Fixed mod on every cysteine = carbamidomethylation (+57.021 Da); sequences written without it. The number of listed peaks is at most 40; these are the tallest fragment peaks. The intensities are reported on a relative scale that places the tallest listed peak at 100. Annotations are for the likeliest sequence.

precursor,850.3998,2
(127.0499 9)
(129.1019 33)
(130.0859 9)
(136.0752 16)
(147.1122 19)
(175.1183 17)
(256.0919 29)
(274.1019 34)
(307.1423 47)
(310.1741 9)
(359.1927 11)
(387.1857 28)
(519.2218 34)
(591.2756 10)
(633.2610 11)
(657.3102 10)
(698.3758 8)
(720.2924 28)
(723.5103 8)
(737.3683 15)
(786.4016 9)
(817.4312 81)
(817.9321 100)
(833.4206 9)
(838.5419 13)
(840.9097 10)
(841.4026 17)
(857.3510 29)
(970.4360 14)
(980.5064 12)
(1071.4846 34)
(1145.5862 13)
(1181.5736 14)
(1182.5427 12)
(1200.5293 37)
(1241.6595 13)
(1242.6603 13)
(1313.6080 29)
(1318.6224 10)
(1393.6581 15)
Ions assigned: 147.1122 -> y1 +K, 307.1423 -> y2 +C, 519.2218 -> y4 +PD, 633.2610 -> y5 +N, 720.2924 -> y6 +S, 857.3510 -> y7 +H, 970.4360 -> y8 +L, 1071.4846 -> y9 +T, 1200.5293 -> y10 +E, 1313.6080 -> y11 +L, 657.3102 -> y11(2+), 274.1019 -> b3 +GSE, 387.1857 -> b4 +I, 980.5064 -> b9, 1181.5736 -> b11 +SN, 1393.6581 -> b13 +PD, 129.1019 -> y1-H2O, 130.0859 -> y1-NH3, 127.0499 -> b2-H2O, 256.0919 -> b3-H2O, 359.1927 -> a4
Proposed sequence: GSEILETLHSNPDCK (firm)
Mods: only the fixed ones; Elemental formula: C70H114N20O27S; Taxon: Nasonia vitripennis; Stretches of unproven order: G1-E3, P12-D13

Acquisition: The sample derives from Nasonia vitripennis. The protease here was trypsin. What were the spectra measured on? Q Exactive HF.